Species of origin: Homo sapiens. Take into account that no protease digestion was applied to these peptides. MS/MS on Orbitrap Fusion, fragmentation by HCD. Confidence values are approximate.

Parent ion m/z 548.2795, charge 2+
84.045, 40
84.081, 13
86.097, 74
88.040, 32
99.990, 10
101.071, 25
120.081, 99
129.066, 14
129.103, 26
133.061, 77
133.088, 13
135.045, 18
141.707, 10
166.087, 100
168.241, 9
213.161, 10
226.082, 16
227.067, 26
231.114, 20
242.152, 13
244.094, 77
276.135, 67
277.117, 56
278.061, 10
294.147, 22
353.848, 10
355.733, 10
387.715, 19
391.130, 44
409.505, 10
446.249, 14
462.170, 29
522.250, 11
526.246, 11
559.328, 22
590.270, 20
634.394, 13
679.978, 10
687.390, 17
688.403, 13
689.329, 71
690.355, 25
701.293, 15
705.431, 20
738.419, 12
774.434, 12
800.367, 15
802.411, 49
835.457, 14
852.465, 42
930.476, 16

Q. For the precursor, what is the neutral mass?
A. A neutral mass of 1094.544 Da follows from (m/z − 1.00728) × 2.

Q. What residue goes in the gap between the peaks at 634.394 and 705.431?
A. The spacing comes out at 71.037. That corresponds to alanine (A), residue mass 71.037.

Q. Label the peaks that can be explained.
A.
84.045 Q-NH3 immonium
84.081 K-NH3 immonium
86.097 L/I immonium
88.040 a(1)
101.071 Q immonium
120.081 F immonium
166.087 y(1)
213.161 internal VL
226.082 b(2)-H2O
227.067 b(2)-NH3
242.152 internal LQ
244.094 b(2)
276.135 y(2)-H2O
277.117 y(2)-NH3
294.147 y(2)
391.130 b(3)
462.170 b(4)
590.270 b(5)
634.394 y(5)
688.403 y(6)-NH3
689.329 b(6)
705.431 y(6)
738.419 b(7)-CH4SO
802.411 b(7)
852.465 y(7)
930.476 b(8)

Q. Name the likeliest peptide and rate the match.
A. DQM(ox)AKVLQF
Conf.: 99%
Other candidates: none close

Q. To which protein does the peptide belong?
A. Plasminogen activator inhibitor 2 (SERPINB2, P05120), residues 52 to 60.